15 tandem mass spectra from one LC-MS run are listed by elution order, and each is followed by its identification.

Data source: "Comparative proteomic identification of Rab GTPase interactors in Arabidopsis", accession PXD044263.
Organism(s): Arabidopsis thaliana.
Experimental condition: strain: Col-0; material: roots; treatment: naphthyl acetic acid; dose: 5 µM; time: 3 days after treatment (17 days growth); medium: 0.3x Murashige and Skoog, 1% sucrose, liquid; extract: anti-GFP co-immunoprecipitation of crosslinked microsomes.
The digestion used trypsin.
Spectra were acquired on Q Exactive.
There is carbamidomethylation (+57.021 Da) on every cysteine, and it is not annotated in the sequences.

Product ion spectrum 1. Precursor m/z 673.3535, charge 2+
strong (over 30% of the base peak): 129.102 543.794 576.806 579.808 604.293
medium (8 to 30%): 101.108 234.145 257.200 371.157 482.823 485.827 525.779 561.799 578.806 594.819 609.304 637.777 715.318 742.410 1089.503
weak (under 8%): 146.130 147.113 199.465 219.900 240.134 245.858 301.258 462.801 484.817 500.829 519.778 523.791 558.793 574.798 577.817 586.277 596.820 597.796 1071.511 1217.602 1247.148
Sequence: KKEEVQPGSESK
P(correct): 90%
Share of listed intensity explained: 43%
Fragment assignments: 147.113 y1, 234.145 y2, 604.293 y6, 1089.503 y10, 1217.602 y11, 609.304 y11++, 257.200 b2, 742.410 b6, 129.102 y1-H2O, 101.108 a1, 371.157 internal-PGSE

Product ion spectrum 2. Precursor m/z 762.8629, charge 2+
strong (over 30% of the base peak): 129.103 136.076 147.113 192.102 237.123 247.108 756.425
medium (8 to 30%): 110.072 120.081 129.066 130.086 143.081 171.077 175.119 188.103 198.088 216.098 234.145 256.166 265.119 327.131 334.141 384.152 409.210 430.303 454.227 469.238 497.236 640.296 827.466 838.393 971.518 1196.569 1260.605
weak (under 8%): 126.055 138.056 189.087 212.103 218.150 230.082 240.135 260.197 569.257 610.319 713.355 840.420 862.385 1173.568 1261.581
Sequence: YTSSDGSAPNDGIIK
P(correct): 99%
Share of listed intensity explained: 69%; Protein match: Choline transporter protein 1 (CHER1, Q94AN2); Residues: 12-26; Taxon: Arabidopsis thaliana
Fragment assignments: 147.113 y1, 260.197 y2, 430.303 y4, 756.425 y7, 827.466 y8, 971.518 y10, 1173.568 y12, 1260.605 y13, 265.119 b2, 129.103 y1-H2O, 130.086 y1-NH3, 247.108 b2-H2O, 334.141 b3-H2O, 237.123 a2, 171.077 internal-TS-H2O, 189.087 internal-TS, 198.088 internal-GSA-H2O, 212.103 internal-PN, 216.098 internal-GSA, 327.131 internal-PND, 384.152 internal-PNDG, 497.236 internal-PNDGI, 610.319 internal-PNDGII, 136.076 immonium Y

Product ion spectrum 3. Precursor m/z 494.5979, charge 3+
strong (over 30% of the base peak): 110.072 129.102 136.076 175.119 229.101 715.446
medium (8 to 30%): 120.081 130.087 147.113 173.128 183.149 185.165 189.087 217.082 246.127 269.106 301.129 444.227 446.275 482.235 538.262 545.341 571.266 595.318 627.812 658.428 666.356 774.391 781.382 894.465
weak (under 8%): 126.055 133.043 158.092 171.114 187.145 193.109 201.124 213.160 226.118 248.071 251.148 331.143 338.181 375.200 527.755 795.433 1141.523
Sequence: KVLSCIDKYAER
P(correct): 99%
Share of listed intensity explained: 30%
Fragment assignments: 175.119 y1, 375.200 y3, 538.262 y4, 666.356 y5, 781.382 y6, 894.465 y7, 527.755 y8++, 1141.523 y9, 571.266 y9++, 627.812 y10++, 158.092 y1-NH3, 133.043 immonium C(cam), 136.076 immonium Y

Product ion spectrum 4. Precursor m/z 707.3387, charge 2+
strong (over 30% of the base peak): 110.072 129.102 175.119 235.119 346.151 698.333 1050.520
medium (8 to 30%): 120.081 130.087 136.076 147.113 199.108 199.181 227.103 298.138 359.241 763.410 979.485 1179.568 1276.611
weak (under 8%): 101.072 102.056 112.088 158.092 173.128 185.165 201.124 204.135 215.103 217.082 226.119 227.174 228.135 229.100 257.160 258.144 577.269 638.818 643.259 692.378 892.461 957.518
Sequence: HPEASEAGFEALR
P(correct): 99%
Share of listed intensity explained: 73%
Fragment assignments: 175.119 y1, 359.241 y3, 692.378 y6, 763.410 y7, 892.461 y8, 979.485 y9, 1050.520 y10, 1179.568 y11, 1276.611 y12, 638.818 y12++, 235.119 b2, 158.092 y1-NH3, 346.151 b3-H2O, 698.333 parent-H2O++, 199.108 internal-PE-CO, 217.082 internal-SE, 227.103 internal-PE, 298.138 internal-PEA, 102.056 immonium E, 110.072 immonium H, 112.088 immonium R-NH3, 120.081 immonium F

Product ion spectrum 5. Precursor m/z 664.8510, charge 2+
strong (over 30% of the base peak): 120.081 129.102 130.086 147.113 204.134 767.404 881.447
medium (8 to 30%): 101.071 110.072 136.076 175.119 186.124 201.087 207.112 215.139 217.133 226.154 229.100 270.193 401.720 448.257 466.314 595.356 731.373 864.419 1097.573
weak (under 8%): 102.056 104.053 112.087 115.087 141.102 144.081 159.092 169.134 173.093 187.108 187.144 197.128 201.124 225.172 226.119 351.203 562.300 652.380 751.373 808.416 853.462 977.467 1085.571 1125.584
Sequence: RLPVEGDNPFGK
P(correct): 99%
Share of listed intensity explained: 66%
Fragment assignments: 147.113 y1, 204.134 y2, 351.203 y3, 448.257 y4, 562.300 y5, 270.193 b2, 466.314 b4, 595.356 b5, 652.380 b6, 767.404 b7, 881.447 b8, 129.102 y1-H2O, 130.086 y1-NH3, 186.124 y2-H2O, 187.108 y2-NH3, 864.419 b8-NH3, 169.134 internal-PV-CO, 197.128 internal-PV, 102.056 immonium E, 112.087 immonium R-NH3, 120.081 immonium F

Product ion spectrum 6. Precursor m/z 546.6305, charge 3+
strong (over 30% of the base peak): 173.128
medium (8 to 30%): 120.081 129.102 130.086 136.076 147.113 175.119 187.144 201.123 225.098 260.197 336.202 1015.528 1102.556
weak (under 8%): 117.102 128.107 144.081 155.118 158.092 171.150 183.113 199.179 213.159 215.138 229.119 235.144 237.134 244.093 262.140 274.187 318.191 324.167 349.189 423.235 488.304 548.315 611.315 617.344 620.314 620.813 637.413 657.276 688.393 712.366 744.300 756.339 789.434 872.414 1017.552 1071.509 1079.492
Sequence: TVVVHSPETAEEVLK
P(correct): 99%
Share of listed intensity explained: 70%
Fragment assignments: 147.113 y1, 260.197 y2, 488.304 y4, 617.344 y5, 688.393 y6, 789.434 y7, 1015.528 y9, 1102.556 y10, 620.314 y11++, 201.123 b2, 129.102 y1-H2O, 130.086 y1-NH3, 611.315 y11-H2O++, 183.113 b2-H2O, 173.128 a2, 213.159 internal-VL, 225.098 internal-HS, 229.119 internal-EV, 237.134 internal-VH, 324.167 internal-VHS, 336.202 internal-VVH, 423.235 internal-VVHS, 657.276 internal-PETAEE, 620.813 y11++ M+1

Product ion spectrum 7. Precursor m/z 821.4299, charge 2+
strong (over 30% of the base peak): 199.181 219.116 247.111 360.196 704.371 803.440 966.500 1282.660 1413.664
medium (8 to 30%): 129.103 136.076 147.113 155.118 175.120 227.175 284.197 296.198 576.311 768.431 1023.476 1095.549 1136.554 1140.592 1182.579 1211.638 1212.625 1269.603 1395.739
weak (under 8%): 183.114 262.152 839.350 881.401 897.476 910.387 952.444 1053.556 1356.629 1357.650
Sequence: M(ox)VLAASGVEHEELLK
P(correct): 90%
Alternative assignments: M(ox)VLAASGIDHEELLK, probability 10%
The fragments do not clearly separate these candidates.
Share of listed intensity explained: 46%
Fragment assignments (top candidate): 147.113 y1, 768.431 y6, 897.476 y7, 1053.556 y9, 1140.592 y10, 1211.638 y11, 1282.660 y12, 1395.739 y13, 247.111 b2, 360.196 b3, 1269.603 b12, 129.103 y1-H2O, 183.114 b2-CH4SO, 296.198 b3-CH4SO, 219.116 a2, 284.197 internal-VLA

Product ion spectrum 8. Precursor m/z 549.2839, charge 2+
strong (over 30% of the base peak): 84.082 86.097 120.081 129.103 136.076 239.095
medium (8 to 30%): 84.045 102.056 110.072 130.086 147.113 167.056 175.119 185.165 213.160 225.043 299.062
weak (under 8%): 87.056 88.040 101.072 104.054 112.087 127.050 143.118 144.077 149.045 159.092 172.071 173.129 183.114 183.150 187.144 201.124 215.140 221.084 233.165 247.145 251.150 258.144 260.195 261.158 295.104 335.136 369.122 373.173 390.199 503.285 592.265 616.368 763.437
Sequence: NGYFLLNEK
P(correct): 99%
Share of listed intensity explained: 66%
Fragment assignments: 147.113 y1, 390.199 y3, 503.285 y4, 616.368 y5, 763.437 y6, 172.071 b2, 335.136 b3, 129.103 y1-H2O, 130.086 y1-NH3, 258.144 y2-H2O, 373.173 y3-NH3, 87.056 a1, 144.077 a2, 233.165 internal-FL-CO, 261.158 internal-FL, 84.045 immonium E-H2O, 84.082 immonium K-NH3, 86.097 immonium L/I, 102.056 immonium E, 120.081 immonium F, 136.076 immonium Y

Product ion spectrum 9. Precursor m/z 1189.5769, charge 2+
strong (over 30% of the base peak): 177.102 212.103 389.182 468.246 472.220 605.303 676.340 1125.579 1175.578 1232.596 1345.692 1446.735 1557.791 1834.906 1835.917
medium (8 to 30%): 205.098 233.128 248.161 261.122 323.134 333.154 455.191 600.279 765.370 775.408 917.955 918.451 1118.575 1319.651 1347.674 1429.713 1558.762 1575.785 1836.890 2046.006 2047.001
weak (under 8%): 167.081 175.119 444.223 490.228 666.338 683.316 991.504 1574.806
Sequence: GFQPNPYQTLGGGANTVAHGYTK
P(correct): 99%
Share of listed intensity explained: 79%
Fragment assignments: 248.161 y2, 468.246 y4, 605.303 y5, 676.340 y6, 775.408 y7, 1118.575 y11, 1175.578 y12, 1232.596 y13, 1345.692 y14, 1446.735 y15, 1574.806 y16, 1834.906 y18, 917.955 y18++, 2046.006 y20, 205.098 b2, 333.154 b3, 1429.713 y15-NH3, 177.102 a2, 212.103 internal-PN, 233.128 internal-PY-CO, 261.122 internal-PY, 389.182 internal-PYQ, 472.220 internal-PNPY, 490.228 internal-PYQT, 600.279 internal-PNPYQ, 1835.917 y18 M+1, 2047.001 y20 M+1

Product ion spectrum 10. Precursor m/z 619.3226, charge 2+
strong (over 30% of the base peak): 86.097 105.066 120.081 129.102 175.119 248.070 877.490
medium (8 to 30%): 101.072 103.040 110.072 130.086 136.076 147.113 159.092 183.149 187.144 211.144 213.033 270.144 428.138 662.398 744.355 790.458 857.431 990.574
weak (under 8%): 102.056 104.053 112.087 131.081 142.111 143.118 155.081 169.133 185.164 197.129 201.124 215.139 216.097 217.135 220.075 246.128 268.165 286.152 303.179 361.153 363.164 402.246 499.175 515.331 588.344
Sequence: SCLSQFLVQR
P(correct): 99%
Share of listed intensity explained: 52%
Fragment assignments: 175.119 y1, 303.179 y2, 402.246 y3, 515.331 y4, 662.398 y5, 790.458 y6, 877.490 y7, 990.574 y8, 248.070 b2, 361.153 b3, 286.152 y2-NH3, 220.075 a2, 201.124 internal-LS, 216.097 internal-SQ, 363.164 internal-SQF, 86.097 immonium L/I, 101.072 immonium Q, 112.087 immonium R-NH3, 120.081 immonium F

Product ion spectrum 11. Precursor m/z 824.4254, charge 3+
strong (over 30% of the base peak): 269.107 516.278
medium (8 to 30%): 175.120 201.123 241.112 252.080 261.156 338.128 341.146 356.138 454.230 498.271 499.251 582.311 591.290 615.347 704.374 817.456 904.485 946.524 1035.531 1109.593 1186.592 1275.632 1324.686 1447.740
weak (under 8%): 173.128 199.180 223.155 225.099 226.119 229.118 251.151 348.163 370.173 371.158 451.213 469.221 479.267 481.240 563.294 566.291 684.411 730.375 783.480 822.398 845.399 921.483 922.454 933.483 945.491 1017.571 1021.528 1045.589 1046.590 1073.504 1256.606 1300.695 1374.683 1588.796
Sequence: MHSLLPDQLHILDIDDVPGTNK
P(correct): 99%
Share of listed intensity explained: 70%; Protein match: Alpha-dioxygenase 1 (DOX1, Q9SGH6); Residues: 388-409; Taxon: Arabidopsis thaliana
Fragment assignments: 261.156 y2, 516.278 y5, 615.347 y6, 730.375 y7, 845.399 y8, 1073.504 y10, 1186.592 y11, 945.491 y17++, 269.107 b2, 356.138 b3, 469.221 b4, 582.311 b5, 922.454 b8, 1035.531 b9, 498.271 y5-H2O, 499.251 y5-NH3, 338.128 b3-H2O, 451.213 b4-H2O, 241.112 a2, 173.128 internal-SL-CO, 201.123 internal-SL, 223.155 internal-LH-CO, 225.099 internal-HS, 229.118 internal-LD, 251.151 internal-LH, 341.146 internal-PDQ, 370.173 internal-PGTN, 454.230 internal-LPDQ, 591.290 internal-PDQLH, 704.374 internal-PDQLHI

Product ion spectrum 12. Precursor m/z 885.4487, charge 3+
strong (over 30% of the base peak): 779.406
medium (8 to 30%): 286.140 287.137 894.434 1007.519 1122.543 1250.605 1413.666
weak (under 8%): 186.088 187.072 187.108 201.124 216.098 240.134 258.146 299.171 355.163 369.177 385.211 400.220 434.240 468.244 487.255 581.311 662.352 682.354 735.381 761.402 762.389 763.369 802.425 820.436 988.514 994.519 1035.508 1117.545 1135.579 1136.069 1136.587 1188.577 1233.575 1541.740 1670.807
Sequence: ADVVSITNALEKYQDLDPTFTGTR
P(correct): 99%
Share of listed intensity explained: 82%
Fragment assignments: 434.240 y4, 581.311 y5, 682.354 y6, 779.406 y7, 894.434 y8, 1007.519 y9, 1122.543 y10, 1250.605 y11, 1413.666 y12, 1670.807 y14, 1035.508 y18++, 1135.579 y20++, 187.072 b2, 286.140 b3, 385.211 b4, 761.402 y7-H2O, 762.389 y7-NH3, 1233.575 y11-NH3, 258.146 a3, 186.088 internal-NA, 187.108 internal-VS, 201.124 internal-SI, 216.098 internal-TN, 287.137 internal-TNA, 299.171 internal-NAL, 400.220 internal-ITNA

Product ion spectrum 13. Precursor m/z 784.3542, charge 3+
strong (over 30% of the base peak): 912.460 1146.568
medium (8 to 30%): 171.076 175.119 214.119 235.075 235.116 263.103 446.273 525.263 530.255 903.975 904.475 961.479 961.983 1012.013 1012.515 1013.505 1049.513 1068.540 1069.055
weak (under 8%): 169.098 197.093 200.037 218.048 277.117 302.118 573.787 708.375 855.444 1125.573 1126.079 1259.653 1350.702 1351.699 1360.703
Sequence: SM(ox)FDFESMTLPHGFFDAISR
P(correct): 98%
Share of listed intensity explained: 56%; Protein match: PRA1 family protein F2 (PRA1F2, Q9C889); Residues: 41-60; Taxon: Arabidopsis thaliana
Fragment assignments: 175.119 y1, 446.273 y4, 708.375 y6, 855.444 y7, 912.460 y8, 1049.513 y9, 525.263 y9++, 1146.568 y10, 573.787 y10++, 1259.653 y11, 1360.703 y12, 235.075 b2, 171.076 b2-CH4SO, 263.103 internal-FD, 277.117 internal-FE

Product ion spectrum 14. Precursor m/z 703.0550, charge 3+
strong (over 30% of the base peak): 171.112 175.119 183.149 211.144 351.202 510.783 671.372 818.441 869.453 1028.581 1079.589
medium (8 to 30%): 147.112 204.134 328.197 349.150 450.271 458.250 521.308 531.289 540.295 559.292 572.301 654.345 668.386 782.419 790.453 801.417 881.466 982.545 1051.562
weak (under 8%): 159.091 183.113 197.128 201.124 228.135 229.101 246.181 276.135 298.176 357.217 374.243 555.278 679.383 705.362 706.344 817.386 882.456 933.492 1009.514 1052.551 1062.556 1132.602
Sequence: SKIENVFPLPLSNFFQVK
P(correct): 98%
Share of listed intensity explained: 72%
Fragment assignments: 147.112 y1, 246.181 y2, 374.243 y3, 521.308 y4, 668.386 y5, 782.419 y6, 869.453 y7, 982.545 y8, 1079.589 y9, 540.295 y9++, 572.301 b5, 671.372 b6, 818.441 b7, 458.250 b8++, 1028.581 b9, 357.217 y3-NH3, 1062.556 y9-NH3, 531.289 y9-H2O++, 881.466 y15-NH3++, 555.278 b5-NH3, 654.345 b6-NH3, 801.417 b7-NH3, 183.113 internal-LS-H2O, 183.149 internal-PL-CO, 201.124 internal-LS, 211.144 internal-PL, 228.135 internal-QV, 276.135 internal-FQ, 298.176 internal-PLS, 349.150 internal-SNF

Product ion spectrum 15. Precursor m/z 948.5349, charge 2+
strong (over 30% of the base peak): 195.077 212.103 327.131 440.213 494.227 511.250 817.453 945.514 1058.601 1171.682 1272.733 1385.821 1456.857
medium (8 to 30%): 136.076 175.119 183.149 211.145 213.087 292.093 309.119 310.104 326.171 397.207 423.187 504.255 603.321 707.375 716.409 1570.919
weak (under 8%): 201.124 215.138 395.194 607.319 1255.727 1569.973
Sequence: NPDLALTILQTIVSNAGR
P(correct): 99%
Share of listed intensity explained: 90%
Fragment assignments: 175.119 y1, 504.255 y5, 603.321 y6, 716.409 y7, 817.453 y8, 945.514 y9, 1058.601 y10, 1171.682 y11, 1272.733 y12, 1385.821 y13, 1456.857 y14, 212.103 b2, 327.131 b3, 440.213 b4, 511.250 b5, 195.077 b2-NH3, 309.119 b3-H2O, 310.104 b3-NH3, 423.187 b4-NH3, 494.227 b5-NH3, 607.319 b6-NH3, 707.375 b7-H2O, 213.087 internal-PD, 215.138 internal-LT, 326.171 internal-PDL, 397.207 internal-PDLA